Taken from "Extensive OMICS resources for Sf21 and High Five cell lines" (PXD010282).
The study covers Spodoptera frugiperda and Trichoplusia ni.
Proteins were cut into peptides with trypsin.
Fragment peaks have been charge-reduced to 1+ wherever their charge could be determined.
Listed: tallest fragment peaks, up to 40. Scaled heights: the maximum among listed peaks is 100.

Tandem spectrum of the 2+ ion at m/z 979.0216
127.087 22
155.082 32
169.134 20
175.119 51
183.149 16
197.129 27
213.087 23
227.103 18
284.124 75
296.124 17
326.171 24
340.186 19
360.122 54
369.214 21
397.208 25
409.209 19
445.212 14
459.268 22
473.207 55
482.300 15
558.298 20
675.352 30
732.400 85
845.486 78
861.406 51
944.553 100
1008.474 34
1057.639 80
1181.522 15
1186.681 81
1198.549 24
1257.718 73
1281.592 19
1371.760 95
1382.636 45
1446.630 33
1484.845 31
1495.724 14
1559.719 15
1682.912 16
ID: LPDM[Oxidation]LNAEIVLGSVQSVR
How sure: 99%
Calculated mass: 1956.0350 Da
Precursor neutral mass: 1956.029 Da
Fragment annotation:
mz,ion
175.119,y1
183.149,a2
213.087,PD internal
326.171,b3
360.122,PDM[Oxidation] internal
409.209,b4-CH4SO
445.212,a4
473.207,b4
732.400,y7
845.486,y8
944.553,y9
1057.639,y10
1186.681,y11
1257.718,y12
1371.760,y13
1484.845,y14
1682.912,y16-CH4SO